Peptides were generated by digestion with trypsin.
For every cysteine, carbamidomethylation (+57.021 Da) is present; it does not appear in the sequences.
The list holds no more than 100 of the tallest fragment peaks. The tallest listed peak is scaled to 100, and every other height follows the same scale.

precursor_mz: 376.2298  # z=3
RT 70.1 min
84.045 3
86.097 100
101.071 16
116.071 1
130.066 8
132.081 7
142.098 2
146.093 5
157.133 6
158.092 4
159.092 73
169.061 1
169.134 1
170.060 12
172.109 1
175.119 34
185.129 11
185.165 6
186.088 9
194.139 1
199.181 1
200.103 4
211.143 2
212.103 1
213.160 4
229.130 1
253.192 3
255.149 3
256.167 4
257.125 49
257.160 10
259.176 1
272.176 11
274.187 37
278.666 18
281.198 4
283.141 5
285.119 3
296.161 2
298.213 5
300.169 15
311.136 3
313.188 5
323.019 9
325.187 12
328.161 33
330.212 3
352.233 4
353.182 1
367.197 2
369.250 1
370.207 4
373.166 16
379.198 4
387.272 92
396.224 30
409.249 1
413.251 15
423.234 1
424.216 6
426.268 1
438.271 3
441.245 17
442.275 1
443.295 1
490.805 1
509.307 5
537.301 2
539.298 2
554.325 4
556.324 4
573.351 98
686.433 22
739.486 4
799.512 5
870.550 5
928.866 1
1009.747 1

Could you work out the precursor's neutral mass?
Taking the proton mass 1.00728 off the m/z and then multiplying by 3 gives 1125.668 Da.

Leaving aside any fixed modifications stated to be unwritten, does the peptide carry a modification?
No, there is none to report.

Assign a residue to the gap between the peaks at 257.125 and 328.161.
Delta = 71.036; match: alanine (A) (residue mass 71.037).

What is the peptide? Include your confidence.
- AGQALLWLVR - 0.99

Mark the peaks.
Imm-Q-NH3 84.045; Imm-L/I 86.097; a(2) 101.071; int. AL-CO 157.133; y(1)-NH3 158.092; Imm-W 159.092; int. QA-CO 172.109; y(1) 175.119; int. AL 185.129; int. LV-CO 185.165; int. GQ 186.088; y(3)++ 194.139; int. QA 200.103; int. LV 213.160; a(3) 229.130; b(3) 257.125; y(2)-NH3 257.160; int. LW-CO 272.176; y(2) 274.187; y(4)-NH3++ 278.666; int. ALL 298.213; int. LW 300.169; b(4)-NH3 311.136; int. QAL 313.188; b(4) 328.161; int. GQAL 370.207; y(3) 387.272; a(5) 413.251; b(5)-H2O 423.234; b(5)-NH3 424.216; int. QALL 426.268; b(5) 441.245; b(6)-NH3 537.301; b(6) 554.325; y(4)-NH3 556.324; y(4) 573.351; y(5) 686.433; y(6) 799.512; y(7) 870.550